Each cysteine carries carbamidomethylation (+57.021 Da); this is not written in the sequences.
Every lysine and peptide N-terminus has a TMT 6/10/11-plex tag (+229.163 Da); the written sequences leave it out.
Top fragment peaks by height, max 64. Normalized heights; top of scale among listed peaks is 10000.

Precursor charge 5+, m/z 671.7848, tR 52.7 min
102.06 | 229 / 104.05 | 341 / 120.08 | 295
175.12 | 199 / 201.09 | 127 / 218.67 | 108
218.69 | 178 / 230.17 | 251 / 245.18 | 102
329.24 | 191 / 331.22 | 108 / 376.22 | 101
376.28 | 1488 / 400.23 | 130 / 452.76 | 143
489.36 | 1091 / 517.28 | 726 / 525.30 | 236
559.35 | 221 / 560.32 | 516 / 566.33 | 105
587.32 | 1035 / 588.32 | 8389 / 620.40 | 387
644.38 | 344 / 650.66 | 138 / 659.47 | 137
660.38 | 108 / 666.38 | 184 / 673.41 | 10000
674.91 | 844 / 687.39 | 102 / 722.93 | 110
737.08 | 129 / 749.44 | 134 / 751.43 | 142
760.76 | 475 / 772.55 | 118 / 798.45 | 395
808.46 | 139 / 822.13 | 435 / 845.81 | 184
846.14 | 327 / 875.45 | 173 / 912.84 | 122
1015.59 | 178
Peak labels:
102.06 → imm. E
104.05 → imm. M
230.17 → cleaved tag
245.18 → y2^2
376.28 → y1
452.76 → b4^2
489.36 → y2
566.33 → b6^2
620.40 → y3
666.38 → b8^2
722.93 → b9^2
737.08 → b17^3
749.44 → y4
751.43 → b10^2
760.76 → b18^3
798.45 → b19^3
822.13 → b20^3
845.81 → b21^3
846.14 → b21^3 isotope
Call: SKDDQVTVIGAGVTLHEALAAAEMLK
P(correct): 99%
Formula: C139[13C]12H255N34[15N]3O45S | Mass error: +1.2 ppm | Intensity explained: 21% | Cleavages seen: 14 of 25 | Protein match: Transketolase (Tkt, P50137) | Protein positions: 498-523 | Observed mass: 3353.888 Da | Order taken from the database: S1-D4, Q5-V6, T7-V8, A11-E17

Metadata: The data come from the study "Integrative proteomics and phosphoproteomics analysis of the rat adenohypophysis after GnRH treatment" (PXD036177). In terms of species, the sample is from Rattus norvegicus. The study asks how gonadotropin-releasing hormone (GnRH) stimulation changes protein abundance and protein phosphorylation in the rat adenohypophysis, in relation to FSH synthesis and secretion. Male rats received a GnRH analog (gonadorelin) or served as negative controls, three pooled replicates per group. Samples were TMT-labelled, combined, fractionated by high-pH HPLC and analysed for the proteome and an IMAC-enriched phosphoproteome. Sample details: material: adenohypophysis; multiplexed conditions: negative control and GnRH (gonadorelin) treated. Enzyme: trypsin. Spectra from Q Exactive HF, fragmentation method HCD.